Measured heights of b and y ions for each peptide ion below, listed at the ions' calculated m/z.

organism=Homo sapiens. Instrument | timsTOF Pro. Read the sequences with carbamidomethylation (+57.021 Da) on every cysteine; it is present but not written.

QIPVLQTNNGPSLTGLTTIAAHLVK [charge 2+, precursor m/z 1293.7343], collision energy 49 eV
438.271  100 = b4
359.265  97 = y3
496.324  70 = y4
638.398  59 = y6
953.578  59 = y9
679.414  43 = b6
894.504  33 = b8
751.482  32 = y7
551.355  21 = b5
1065.569  17 = b10
567.361  16 = y5
852.530  16 = y8

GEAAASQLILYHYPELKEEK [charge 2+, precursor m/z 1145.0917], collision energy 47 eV
841.441  100 = b9
400.183  98 = b5
329.146  84 = b4
728.357  82 = b8
276.155  80 = y2
533.293  78 = y4
615.273  65 = b7
954.525  63 = b10
646.377  57 = y5
872.472  49 = y7
1172.595  43 = y9
405.198  22 = y3
1335.658  22 = y10
487.215  20 = b6
775.420  20 = y6
1035.536  20 = y8
1674.910  20 = y13

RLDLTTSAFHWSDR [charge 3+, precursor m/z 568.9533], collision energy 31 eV
563.257  100 = y4
774.876  88 = y13 2+
498.303  88 = b4
350.662  79 = y5 2+
377.178  68 = y3
503.272  60 = b9 2+
918.422  56 = y7
290.146  55 = y2
1005.536  53 = b9
765.870  50 = b13 2+
847.385  41 = y6
858.468  37 = b8
787.431  32 = b7
459.714  30 = y7 2+
599.351  30 = b5
385.219  27 = b3
660.820  24 = y11 2+
503.230  22 = y8 2+
700.316  10 = y5
1005.454  10 = y8

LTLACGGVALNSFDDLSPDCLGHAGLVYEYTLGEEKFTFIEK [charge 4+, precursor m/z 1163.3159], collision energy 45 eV
1119.073  100 = y19 2+
772.402  82 = b8
399.260  64 = b4
1271.589  61 = b25 2+
1157.598  49 = b12
1083.554  45 = y18 2+
1187.602  43 = y20 2+
328.223  40 = b3
559.291  39 = b5
956.523  37 = b10
616.312  35 = b6
536.308  29 = y4
614.316  23 = y10 2+
721.382  22 = y12 2+
784.424  14 = y6
843.439  12 = b9
912.519  11 = y7

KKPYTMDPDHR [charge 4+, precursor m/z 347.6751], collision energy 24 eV
262.632  100 = y4 2+
375.204  86 = b6 2+
618.361  84 = b5
312.178  81 = y2
524.258  79 = y4
427.205  67 = y3
385.666  51 = y6 2+
639.284  51 = y5
517.313  49 = b4
354.250  48 = b3

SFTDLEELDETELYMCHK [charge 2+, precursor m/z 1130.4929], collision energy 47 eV
935.436  100 = b8
444.202  77 = y3
738.306  67 = y5
1081.480  57 = y8
451.182  51 = b4
575.243  51 = y4
822.352  43 = b7
1438.634  35 = y11
1325.550  33 = y10
980.433  17 = y7
564.266  15 = b5
851.390  15 = y6
1210.523  13 = y9

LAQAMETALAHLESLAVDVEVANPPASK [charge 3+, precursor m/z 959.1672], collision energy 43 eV
684.367  100 = y7
313.187  97 = b3
613.325  86 = y12 2+
790.411  81 = b15 2+
499.287  67 = y5
613.330  65 = y6
974.013  65 = y19 2+
929.476  61 = b9
912.479  45 = y9
1246.639  42 = y24 2+
644.307  42 = b6
745.355  42 = b7
1000.513  42 = b10
690.353  40 = b13 2+
1132.086  39 = b22 2+
384.224  38 = b4
825.930  33 = b16 2+
1189.107  33 = b23 2+
783.436  30 = y8
515.265  29 = b5
392.222  26 = y8 2+
402.235  24 = y4
1030.555  24 = y20 2+
733.869  20 = b14 2+
1282.157  19 = y25 2+
932.977  14 = b18 2+
705.385  13 = y14 2+
813.423  13 = y16 2+
816.392  10 = b8
1011.547  10 = y10
1047.033  9 = b20 2+
1126.574  9 = y11
1225.642  9 = y12

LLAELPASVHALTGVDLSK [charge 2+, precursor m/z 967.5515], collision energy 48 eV
427.255  100 = b4
540.339  59 = b5
719.393  33 = y7
234.145  32 = y2
561.324  30 = y5
298.213  28 = b3
1394.764  27 = y14
1139.642  26 = y11
1040.573  26 = y10
227.175  24 = b2
637.392  24 = b6
462.256  24 = y4
618.346  23 = y6
1215.710  23 = b12
347.229  22 = y3
832.477  20 = y8
795.461  15 = b8
1507.848  11 = y15
1226.674  10 = y12
708.429  10 = b7
1297.711  10 = y13
903.515  5 = y9

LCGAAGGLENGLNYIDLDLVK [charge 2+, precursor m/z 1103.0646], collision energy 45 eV
700.345  100 = b8
359.265  67 = y3
587.261  57 = b7
587.376  49 = y5
943.430  41 = b10
530.239  36 = b6
702.403  32 = y6
331.143  23 = b3
1113.536  23 = b12
402.181  22 = b4
815.487  20 = y7
829.387  20 = b9
978.551  20 = y8
1376.742  20 = y12
473.218  11 = b5
474.292  11 = y4
1092.594  10 = y9
1205.678  9 = y10

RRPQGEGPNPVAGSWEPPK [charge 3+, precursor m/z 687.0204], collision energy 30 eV
362.696  100 = b6 2+
341.218  69 = y3
859.922  65 = b16 2+
908.448  60 = b17 2+
1067.552  46 = y10
545.281  39 = b10 2+
630.334  39 = b12 2+
439.733  32 = b8 2+
594.815  29 = b11 2+
470.261  26 = y4
702.361  26 = b14 2+
795.400  26 = b15 2+
244.166  18 = y2
496.755  18 = b9 2+
724.385  17 = b6
871.431  17 = y8